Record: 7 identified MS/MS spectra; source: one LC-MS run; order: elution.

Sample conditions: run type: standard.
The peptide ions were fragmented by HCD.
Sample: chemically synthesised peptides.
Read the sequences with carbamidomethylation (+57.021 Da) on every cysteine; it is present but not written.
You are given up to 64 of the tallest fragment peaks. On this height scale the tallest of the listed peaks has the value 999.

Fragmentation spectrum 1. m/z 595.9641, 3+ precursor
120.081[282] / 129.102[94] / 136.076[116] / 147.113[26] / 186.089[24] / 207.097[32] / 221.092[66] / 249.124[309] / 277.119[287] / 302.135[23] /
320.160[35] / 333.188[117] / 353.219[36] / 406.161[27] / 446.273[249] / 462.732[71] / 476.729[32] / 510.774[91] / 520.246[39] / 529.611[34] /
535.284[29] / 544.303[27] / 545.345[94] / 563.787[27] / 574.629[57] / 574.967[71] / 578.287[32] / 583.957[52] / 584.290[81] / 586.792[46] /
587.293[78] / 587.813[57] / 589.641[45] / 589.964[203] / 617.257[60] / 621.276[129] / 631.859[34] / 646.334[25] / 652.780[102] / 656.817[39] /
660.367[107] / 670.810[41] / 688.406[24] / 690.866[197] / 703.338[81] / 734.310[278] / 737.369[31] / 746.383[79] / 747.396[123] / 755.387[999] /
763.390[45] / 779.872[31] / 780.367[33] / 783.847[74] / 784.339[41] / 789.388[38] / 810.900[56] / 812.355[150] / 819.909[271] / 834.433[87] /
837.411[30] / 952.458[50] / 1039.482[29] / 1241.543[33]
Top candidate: FEEGRLGYSSDVLSAR
Confidence: 0.99
Fragment ions:
120.081[282] (immonium F) / 129.102[94] (none) / 136.076[116] (immonium Y) / 147.113[26] (none) / 186.089[24] (none) / 207.097[32] (none) / 221.092[66] (internal GY) / 249.124[309] (a2) / 277.119[287] (b2) / 302.135[23] (internal SDV) /
320.160[35] (none) / 333.188[117] (y3) / 353.219[36] (none) / 406.161[27] (b3) / 446.273[249] (y4) / 462.732[71] (none) / 476.729[32] (b8^2+) / 510.774[91] (none) / 520.246[39] (b9^2+) / 529.611[34] (none) /
535.284[29] (none) / 544.303[27] (none) / 545.345[94] (y5) / 563.787[27] (none) / 574.629[57] (none) / 574.967[71] (none) / 578.287[32] (none) / 583.957[52] (none) / 584.290[81] (none) / 586.792[46] (none) /
587.293[78] (none) / 587.813[57] (none) / 589.641[45] (none) / 589.964[203] (p-H2O^3+) / 617.257[60] (none) / 621.276[129] (b11^2+) / 631.859[34] (none) / 646.334[25] (none) / 652.780[102] (none) / 656.817[39] (none) /
660.367[107] (y6) / 670.810[41] (b12^2+) / 688.406[24] (none) / 690.866[197] (y13^2+) / 703.338[81] (none) / 734.310[278] (none) / 737.369[31] (none) / 746.383[79] (y14-H2O^2+) / 747.396[123] (y7) / 755.387[999] (y14^2+) /
763.390[45] (none) / 779.872[31] (none) / 780.367[33] (none) / 783.847[74] (none) / 784.339[41] (none) / 789.388[38] (b7) / 810.900[56] (y15-H2O^2+) / 812.355[150] (none) / 819.909[271] (y15^2+) / 834.433[87] (y8) /
837.411[30] (none) / 952.458[50] (b8) / 1039.482[29] (b9) / 1241.543[33] (b11)

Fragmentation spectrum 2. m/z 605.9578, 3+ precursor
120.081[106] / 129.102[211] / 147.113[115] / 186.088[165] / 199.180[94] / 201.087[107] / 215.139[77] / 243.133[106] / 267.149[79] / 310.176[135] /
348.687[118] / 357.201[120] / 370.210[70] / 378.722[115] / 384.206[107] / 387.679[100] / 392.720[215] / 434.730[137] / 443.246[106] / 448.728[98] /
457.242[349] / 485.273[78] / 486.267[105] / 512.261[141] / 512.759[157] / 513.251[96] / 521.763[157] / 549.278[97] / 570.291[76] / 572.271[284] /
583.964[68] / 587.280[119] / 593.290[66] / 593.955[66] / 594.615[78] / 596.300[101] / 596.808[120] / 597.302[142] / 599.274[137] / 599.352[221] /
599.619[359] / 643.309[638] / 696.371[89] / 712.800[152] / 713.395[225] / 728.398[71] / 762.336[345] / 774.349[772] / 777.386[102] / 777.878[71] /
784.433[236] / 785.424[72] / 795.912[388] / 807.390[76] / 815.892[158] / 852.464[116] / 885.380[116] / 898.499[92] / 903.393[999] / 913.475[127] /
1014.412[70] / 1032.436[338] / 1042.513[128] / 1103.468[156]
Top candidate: GQKATLNAEEMADFYK
Confidence: 0.99
Fragment ions:
120.081[106] (immonium F) / 129.102[211] (y1-H2O) / 147.113[115] (y1) / 186.088[165] (b2) / 199.180[94] (none) / 201.087[107] (internal AE) / 215.139[77] (internal TL) / 243.133[106] (none) / 267.149[79] (none) / 310.176[135] (y2) /
348.687[118] (b7-NH3^2+) / 357.201[120] (b7^2+) / 370.210[70] (none) / 378.722[115] (none) / 384.206[107] (b8-NH3^2+) / 387.679[100] (y6^2+) / 392.720[215] (b8^2+) / 434.730[137] (none) / 443.246[106] (none) / 448.728[98] (b9-NH3^2+) /
457.242[349] (y3) / 485.273[78] (none) / 486.267[105] (b5) / 512.261[141] (none) / 512.759[157] (b10-H2O^2+) / 513.251[96] (b10-NH3^2+) / 521.763[157] (b10^2+) / 549.278[97] (none) / 570.291[76] (none) / 572.271[284] (y4) /
583.964[68] (none) / 587.280[119] (b11^2+) / 593.290[66] (none) / 593.955[66] (none) / 594.615[78] (none) / 596.300[101] (none) / 596.808[120] (none) / 597.302[142] (none) / 599.274[137] (none) / 599.352[221] (b6) /
599.619[359] (none) / 643.309[638] (y5) / 696.371[89] (b7-NH3) / 712.800[152] (none) / 713.395[225] (b7) / 728.398[71] (none) / 762.336[345] (none) / 774.349[772] (y6) / 777.386[102] (none) / 777.878[71] (none) /
784.433[236] (b8) / 785.424[72] (none) / 795.912[388] (none) / 807.390[76] (none) / 815.892[158] (y14^2+) / 852.464[116] (none) / 885.380[116] (y7-H2O) / 898.499[92] (none) / 903.393[999] (y7) / 913.475[127] (b9) /
1014.412[70] (none) / 1032.436[338] (y8) / 1042.513[128] (b10) / 1103.468[156] (y9)

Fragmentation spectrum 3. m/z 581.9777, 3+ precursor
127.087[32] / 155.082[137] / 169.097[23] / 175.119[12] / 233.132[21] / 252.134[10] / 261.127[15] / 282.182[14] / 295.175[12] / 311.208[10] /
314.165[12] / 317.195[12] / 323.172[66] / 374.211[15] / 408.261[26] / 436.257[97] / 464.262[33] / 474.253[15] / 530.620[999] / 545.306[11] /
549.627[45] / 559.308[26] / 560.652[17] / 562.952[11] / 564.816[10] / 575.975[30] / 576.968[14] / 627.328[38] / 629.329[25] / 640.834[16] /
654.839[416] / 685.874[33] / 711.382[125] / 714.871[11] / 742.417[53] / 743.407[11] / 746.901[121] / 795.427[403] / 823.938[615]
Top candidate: PGPAIPREEGLYFAAR
Confidence: 0.99
Fragment ions:
127.087[32] (a2) / 155.082[137] (b2) / 169.097[23] (internal PA) / 175.119[12] (y1) / 233.132[21] (none) / 252.134[10] (b3) / 261.127[15] (none) / 282.182[14] (internal PAI) / 295.175[12] (a4) / 311.208[10] (none) /
314.165[12] (y5^2+) / 317.195[12] (y3) / 323.172[66] (b4) / 374.211[15] (none) / 408.261[26] (a5) / 436.257[97] (b5) / 464.262[33] (y4) / 474.253[15] (b9^2+) / 530.620[999] (y14^3+) / 545.306[11] (none) /
549.627[45] (y15^3+) / 559.308[26] (b11^2+) / 560.652[17] (none) / 562.952[11] (none) / 564.816[10] (none) / 575.975[30] (p-H2O^3+) / 576.968[14] (none) / 627.328[38] (y5) / 629.329[25] (none) / 640.834[16] (b12^2+) /
654.839[416] (y11^2+) / 685.874[33] (none) / 711.382[125] (y12^2+) / 714.871[11] (none) / 742.417[53] (none) / 743.407[11] (none) / 746.901[121] (y13^2+) / 795.427[403] (y14^2+) / 823.938[615] (y15^2+)

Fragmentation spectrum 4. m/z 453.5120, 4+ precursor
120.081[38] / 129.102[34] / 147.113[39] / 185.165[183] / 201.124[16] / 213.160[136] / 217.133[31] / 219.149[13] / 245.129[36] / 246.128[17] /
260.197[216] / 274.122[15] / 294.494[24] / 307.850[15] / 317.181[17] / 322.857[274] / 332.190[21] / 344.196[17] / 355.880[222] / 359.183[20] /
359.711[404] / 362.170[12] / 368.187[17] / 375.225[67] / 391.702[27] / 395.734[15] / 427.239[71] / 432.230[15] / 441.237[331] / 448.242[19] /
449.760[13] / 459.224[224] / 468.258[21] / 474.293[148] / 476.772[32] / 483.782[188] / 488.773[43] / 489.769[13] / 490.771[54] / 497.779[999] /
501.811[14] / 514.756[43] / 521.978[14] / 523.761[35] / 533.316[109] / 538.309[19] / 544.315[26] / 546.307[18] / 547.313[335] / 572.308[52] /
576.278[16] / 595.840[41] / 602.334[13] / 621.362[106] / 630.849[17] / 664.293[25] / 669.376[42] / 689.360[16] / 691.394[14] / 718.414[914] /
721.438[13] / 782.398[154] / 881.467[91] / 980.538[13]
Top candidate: IVGKHSVCLVPFVDIK
Confidence: 0.99
Fragment ions:
120.081[38] (immonium F) / 129.102[34] (y1-H2O) / 147.113[39] (y1) / 185.165[183] (a2) / 201.124[16] (none) / 213.160[136] (b2) / 217.133[31] (internal PF-CO) / 219.149[13] (none) / 245.129[36] (internal PF) / 246.128[17] (internal CL-CO) /
260.197[216] (y2) / 274.122[15] (internal CL) / 294.494[24] (b8^3+) / 307.850[15] (none) / 317.181[17] (none) / 322.857[274] (none) / 332.190[21] (b9^3+) / 344.196[17] (internal VPF) / 355.880[222] (none) / 359.183[20] (none) /
359.711[404] (y6^2+) / 362.170[12] (internal FVD) / 368.187[17] (none) / 375.225[67] (y3) / 391.702[27] (none) / 395.734[15] (none) / 427.239[71] (none) / 432.230[15] (b8-H2O^2+) / 441.237[331] (b8^2+) / 448.242[19] (none) /
449.760[13] (none) / 459.224[224] (internal PFVD) / 468.258[21] (none) / 474.293[148] (y4) / 476.772[32] (none) / 483.782[188] (none) / 488.773[43] (b9-H2O^2+) / 489.769[13] (none) / 490.771[54] (none) / 497.779[999] (b9^2+) /
501.811[14] (none) / 514.756[43] (none) / 521.978[14] (none) / 523.761[35] (none) / 533.316[109] (none) / 538.309[19] (b10-H2O^2+) / 544.315[26] (none) / 546.307[18] (none) / 547.313[335] (b10^2+) / 572.308[52] (internal PFVDI) /
576.278[16] (none) / 595.840[41] (b11^2+) / 602.334[13] (none) / 621.362[106] (y5) / 630.849[17] (none) / 664.293[25] (none) / 669.376[42] (b12^2+) / 689.360[16] (none) / 691.394[14] (none) / 718.414[914] (y6) /
721.438[13] (b7) / 782.398[154] (none) / 881.467[91] (b8) / 980.538[13] (none)

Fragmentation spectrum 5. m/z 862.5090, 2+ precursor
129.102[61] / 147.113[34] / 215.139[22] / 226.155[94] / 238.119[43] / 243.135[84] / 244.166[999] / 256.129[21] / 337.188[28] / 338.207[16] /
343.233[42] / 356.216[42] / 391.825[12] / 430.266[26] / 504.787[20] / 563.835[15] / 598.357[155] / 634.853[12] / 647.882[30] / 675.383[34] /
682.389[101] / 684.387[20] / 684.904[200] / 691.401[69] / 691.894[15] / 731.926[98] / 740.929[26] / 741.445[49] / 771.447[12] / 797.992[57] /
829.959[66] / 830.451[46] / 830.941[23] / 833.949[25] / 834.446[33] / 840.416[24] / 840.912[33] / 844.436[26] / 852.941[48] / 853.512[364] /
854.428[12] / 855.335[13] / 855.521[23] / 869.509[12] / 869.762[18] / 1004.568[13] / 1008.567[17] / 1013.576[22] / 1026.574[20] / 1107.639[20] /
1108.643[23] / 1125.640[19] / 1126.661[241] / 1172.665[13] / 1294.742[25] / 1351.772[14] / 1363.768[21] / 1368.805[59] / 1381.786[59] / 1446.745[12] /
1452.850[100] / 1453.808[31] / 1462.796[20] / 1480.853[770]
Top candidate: ELLPVFRSALPASVPK
Confidence: 0.99
Fragment ions:
129.102[61] (y1-H2O) / 147.113[34] (y1) / 215.139[22] (a2) / 226.155[94] (y2-H2O) / 238.119[43] (internal PAS-H2O) / 243.135[84] (b2) / 244.166[999] (y2) / 256.129[21] (internal PAS) / 337.188[28] (none) / 338.207[16] (b3-H2O) /
343.233[42] (y3) / 356.216[42] (b3) / 391.825[12] (none) / 430.266[26] (y4) / 504.787[20] (none) / 563.835[15] (b10^2+) / 598.357[155] (y6) / 634.853[12] (none) / 647.882[30] (b12^2+) / 675.383[34] (none) /
682.389[101] (b13-H2O^2+) / 684.387[20] (none) / 684.904[200] (y13^2+) / 691.401[69] (b13^2+) / 691.894[15] (none) / 731.926[98] (b14-H2O^2+) / 740.929[26] (b14^2+) / 741.445[49] (y14^2+) / 771.447[12] (none) / 797.992[57] (y15^2+) /
829.959[66] (none) / 830.451[46] (none) / 830.941[23] (none) / 833.949[25] (none) / 834.446[33] (none) / 840.416[24] (none) / 840.912[33] (none) / 844.436[26] (none) / 852.941[48] (none) / 853.512[364] (p-H2O^2+) /
854.428[12] (none) / 855.335[13] (none) / 855.521[23] (none) / 869.509[12] (y9) / 869.762[18] (none) / 1004.568[13] (none) / 1008.567[17] (none) / 1013.576[22] (b9) / 1026.574[20] (none) / 1107.639[20] (none) /
1108.643[23] (b10-H2O) / 1125.640[19] (none) / 1126.661[241] (b10) / 1172.665[13] (none) / 1294.742[25] (b12) / 1351.772[14] (y13-NH3) / 1363.768[21] (b13-H2O) / 1368.805[59] (y13) / 1381.786[59] (b13) / 1446.745[12] (none) /
1452.850[100] (a14) / 1453.808[31] (none) / 1462.796[20] (none) / 1480.853[770] (b14)

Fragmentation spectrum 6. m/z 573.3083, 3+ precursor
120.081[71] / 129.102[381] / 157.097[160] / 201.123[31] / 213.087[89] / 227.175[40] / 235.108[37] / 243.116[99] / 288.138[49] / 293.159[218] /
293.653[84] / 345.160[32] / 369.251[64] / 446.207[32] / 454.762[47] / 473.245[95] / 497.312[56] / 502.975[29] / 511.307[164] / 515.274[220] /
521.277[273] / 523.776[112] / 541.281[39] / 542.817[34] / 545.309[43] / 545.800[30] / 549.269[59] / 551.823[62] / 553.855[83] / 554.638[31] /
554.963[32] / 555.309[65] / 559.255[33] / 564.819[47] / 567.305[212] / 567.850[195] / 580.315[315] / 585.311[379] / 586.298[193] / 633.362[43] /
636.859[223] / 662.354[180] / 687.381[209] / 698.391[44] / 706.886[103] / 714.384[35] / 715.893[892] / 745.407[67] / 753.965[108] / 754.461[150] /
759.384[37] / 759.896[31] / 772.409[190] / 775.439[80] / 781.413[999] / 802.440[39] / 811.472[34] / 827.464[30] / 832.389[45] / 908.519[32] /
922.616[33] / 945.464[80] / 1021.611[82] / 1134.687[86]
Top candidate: GVMGTILTMVRTEGPR
Confidence: 0.99
Fragment ions:
120.081[71] (none) / 129.102[381] (a2) / 157.097[160] (b2) / 201.123[31] (none) / 213.087[89] (none) / 227.175[40] (internal IL) / 235.108[37] (none) / 243.116[99] (none) / 288.138[49] (b3) / 293.159[218] (none) /
293.653[84] (none) / 345.160[32] (b4) / 369.251[64] (none) / 446.207[32] (b5) / 454.762[47] (none) / 473.245[95] (y8^2+) / 497.312[56] (none) / 502.975[29] (none) / 511.307[164] (none) / 515.274[220] (none) /
521.277[273] (y14^3+) / 523.776[112] (y9^2+) / 541.281[39] (b6-H2O) / 542.817[34] (none) / 545.309[43] (none) / 545.800[30] (none) / 549.269[59] (none) / 551.823[62] (none) / 553.855[83] (none) / 554.638[31] (none) /
554.963[32] (none) / 555.309[65] (none) / 559.255[33] (none) / 564.819[47] (none) / 567.305[212] (p-H2O^3+) / 567.850[195] (none) / 580.315[315] (b11^2+) / 585.311[379] (none) / 586.298[193] (none) / 633.362[43] (none) /
636.859[223] (y11^2+) / 662.354[180] (none) / 687.381[209] (y12^2+) / 698.391[44] (none) / 706.886[103] (y13-H2O^2+) / 714.384[35] (none) / 715.893[892] (y13^2+) / 745.407[67] (none) / 753.965[108] (none) / 754.461[150] (none) /
759.384[37] (none) / 759.896[31] (none) / 772.409[190] (b15^2+) / 775.439[80] (none) / 781.413[999] (y14^2+) / 802.440[39] (none) / 811.472[34] (none) / 827.464[30] (none) / 832.389[45] (none) / 908.519[32] (none) /
922.616[33] (none) / 945.464[80] (none) / 1021.611[82] (none) / 1134.687[86] (none)

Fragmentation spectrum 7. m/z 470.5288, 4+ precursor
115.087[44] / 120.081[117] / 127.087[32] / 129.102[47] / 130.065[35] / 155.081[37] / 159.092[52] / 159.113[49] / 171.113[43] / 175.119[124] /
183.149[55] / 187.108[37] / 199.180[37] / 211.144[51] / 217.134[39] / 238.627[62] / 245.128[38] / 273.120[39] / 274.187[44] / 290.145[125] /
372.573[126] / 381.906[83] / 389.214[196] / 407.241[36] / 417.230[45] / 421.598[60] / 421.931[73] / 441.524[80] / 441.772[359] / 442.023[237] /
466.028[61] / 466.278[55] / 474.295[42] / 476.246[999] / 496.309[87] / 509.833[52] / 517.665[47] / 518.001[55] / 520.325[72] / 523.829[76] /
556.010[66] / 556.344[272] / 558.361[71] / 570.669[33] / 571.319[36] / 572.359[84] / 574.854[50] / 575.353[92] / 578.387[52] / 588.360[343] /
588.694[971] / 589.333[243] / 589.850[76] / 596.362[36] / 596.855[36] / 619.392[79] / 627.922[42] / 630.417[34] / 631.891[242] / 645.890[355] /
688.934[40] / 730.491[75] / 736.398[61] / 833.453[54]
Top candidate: VAVHLVKWLPFLSVDR
Confidence: 0.99
Fragment ions:
115.087[44] (none) / 120.081[117] (immonium F) / 127.087[32] (none) / 129.102[47] (none) / 130.065[35] (none) / 155.081[37] (none) / 159.092[52] (immonium W) / 159.113[49] (internal SV-CO) / 171.113[43] (b2) / 175.119[124] (y1) /
183.149[55] (internal LP-CO) / 187.108[37] (internal SV) / 199.180[37] (none) / 211.144[51] (internal LP) / 217.134[39] (internal PF-CO) / 238.627[62] (y4^2+) / 245.128[38] (internal PF) / 273.120[39] (y2-NH3) / 274.187[44] (none) / 290.145[125] (y2) /
372.573[126] (none) / 381.906[83] (b10^3+) / 389.214[196] (y3) / 407.241[36] (b4) / 417.230[45] (y7^2+) / 421.598[60] (none) / 421.931[73] (none) / 441.524[80] (none) / 441.772[359] (none) / 442.023[237] (none) /
466.028[61] (p-H2O^4+) / 466.278[55] (p-NH3^4+) / 474.295[42] (none) / 476.246[999] (y4) / 496.309[87] (none) / 509.833[52] (none) / 517.665[47] (none) / 518.001[55] (none) / 520.325[72] (b5) / 523.829[76] (b9^2+) /
556.010[66] (none) / 556.344[272] (none) / 558.361[71] (none) / 570.669[33] (none) / 571.319[36] (y5-H2O) / 572.359[84] (b10^2+) / 574.854[50] (none) / 575.353[92] (none) / 578.387[52] (none) / 588.360[343] (none) /
588.694[971] (none) / 589.333[243] (y5) / 589.850[76] (none) / 596.362[36] (none) / 596.855[36] (none) / 619.392[79] (b6) / 627.922[42] (none) / 630.417[34] (none) / 631.891[242] (none) / 645.890[355] (b11^2+) /
688.934[40] (none) / 730.491[75] (none) / 736.398[61] (y6) / 833.453[54] (y7)